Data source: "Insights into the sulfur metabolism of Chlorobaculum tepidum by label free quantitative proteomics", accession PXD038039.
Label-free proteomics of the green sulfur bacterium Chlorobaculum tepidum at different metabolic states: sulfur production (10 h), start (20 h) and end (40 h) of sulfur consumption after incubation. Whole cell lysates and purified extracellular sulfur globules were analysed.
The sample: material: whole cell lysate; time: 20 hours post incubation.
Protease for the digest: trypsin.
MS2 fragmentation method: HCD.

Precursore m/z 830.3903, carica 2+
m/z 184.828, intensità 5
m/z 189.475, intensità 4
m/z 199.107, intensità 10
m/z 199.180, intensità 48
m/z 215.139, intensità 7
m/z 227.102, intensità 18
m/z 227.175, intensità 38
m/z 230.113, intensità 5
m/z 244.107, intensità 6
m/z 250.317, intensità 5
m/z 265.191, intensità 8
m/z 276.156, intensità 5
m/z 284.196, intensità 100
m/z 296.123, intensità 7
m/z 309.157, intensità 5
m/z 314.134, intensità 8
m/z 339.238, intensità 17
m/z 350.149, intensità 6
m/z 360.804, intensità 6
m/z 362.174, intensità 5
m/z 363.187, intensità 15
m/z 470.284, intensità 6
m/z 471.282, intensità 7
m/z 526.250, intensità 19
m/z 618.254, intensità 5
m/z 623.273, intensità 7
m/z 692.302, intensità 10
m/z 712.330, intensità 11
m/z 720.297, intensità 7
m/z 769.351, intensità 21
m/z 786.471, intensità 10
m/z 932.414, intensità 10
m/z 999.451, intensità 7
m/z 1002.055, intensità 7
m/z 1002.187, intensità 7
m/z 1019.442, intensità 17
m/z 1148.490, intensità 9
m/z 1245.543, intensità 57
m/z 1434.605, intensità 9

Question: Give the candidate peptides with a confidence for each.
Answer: LLGMPESYGWYSEK [very high]

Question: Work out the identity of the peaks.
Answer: 276.156 = y2+ +EK | 363.187 = y3+ +S | 526.250 = y4+ +Y | 712.330 = y5+ +W | 769.351 = y6+ +G | 932.414 = y7+ +Y | 1019.442 = y8+ +S | 1148.490 = y9+ +E | 1245.543 = y10+ +P | 623.273 = y10++ | 227.175 = b2+ +LL | 284.196 = b3+ +G | 199.180 = a2+ | 199.107 = internal PE-CO | 227.102 = internal PE | 244.107 = internal GW | 296.123 = internal PES-H2O | 314.134 = internal PES | 350.149 = internal WY | 720.297 = internal PESYGW

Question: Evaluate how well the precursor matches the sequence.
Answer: Using the theoretical m/z of 830.3898, one obtains an error of +0.6 ppm.

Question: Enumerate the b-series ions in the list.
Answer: b2 and b3.

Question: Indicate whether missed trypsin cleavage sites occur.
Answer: Missed sites: 0.